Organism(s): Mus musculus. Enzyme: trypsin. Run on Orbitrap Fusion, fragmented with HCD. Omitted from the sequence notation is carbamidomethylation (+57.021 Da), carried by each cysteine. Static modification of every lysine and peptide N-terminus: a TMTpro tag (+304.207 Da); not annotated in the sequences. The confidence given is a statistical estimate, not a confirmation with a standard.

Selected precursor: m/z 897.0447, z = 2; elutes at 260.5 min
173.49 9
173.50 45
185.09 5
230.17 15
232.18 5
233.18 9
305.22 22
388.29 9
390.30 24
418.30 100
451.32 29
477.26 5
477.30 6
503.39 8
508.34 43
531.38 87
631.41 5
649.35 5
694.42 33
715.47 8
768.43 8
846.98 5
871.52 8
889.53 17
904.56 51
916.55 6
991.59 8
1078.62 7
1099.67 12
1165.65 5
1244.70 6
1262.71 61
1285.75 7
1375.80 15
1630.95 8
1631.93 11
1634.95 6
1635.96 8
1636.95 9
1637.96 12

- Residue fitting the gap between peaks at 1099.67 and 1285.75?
  Taking the difference yields 186.08, in agreement with tryptophan (W), residue mass 186.08.

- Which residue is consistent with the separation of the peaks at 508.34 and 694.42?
  The distance between the peaks is 186.08, which fits the residue mass of tryptophan (W), 186.08.

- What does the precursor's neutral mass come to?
  1792.075 Da. Working: subtract the proton mass 1.00728 from the m/z, then multiply by 2.

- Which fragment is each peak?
  451.32 is y1 +K, 508.34 is y2 +G, 694.42 is y3 +W, 904.56 is y5 +PL, 991.59 is y6 +S, 1078.62 is y7 +S, 1165.65 is y8 +S, 1262.71 is y9 +P, 1375.80 is y10 +L, 418.30 is b1 +L, 531.38 is b2 +L, 715.47 is b4 +PS, 889.53 is b6 +SS, 1099.67 is b8 +PL, 1285.75 is b9 +W, 1244.70 is y9-H2O, 871.52 is b6-H2O, 390.30 is a1, 503.39 is a2, 185.09 is int(PS), 305.22 is tag ion

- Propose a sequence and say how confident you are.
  {"LLPSSSPLWGK": "99%"}

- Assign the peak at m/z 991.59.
  The ion at m/z 991.59 is y6, corresponding to the last 6 residues (SPLWGK), charge 1+.

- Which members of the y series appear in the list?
  y1, y2, y3, y5, y6, y7, y8, y9 and y10.

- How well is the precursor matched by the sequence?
  Theoretical m/z = 897.0445, thus error = +0.2 ppm.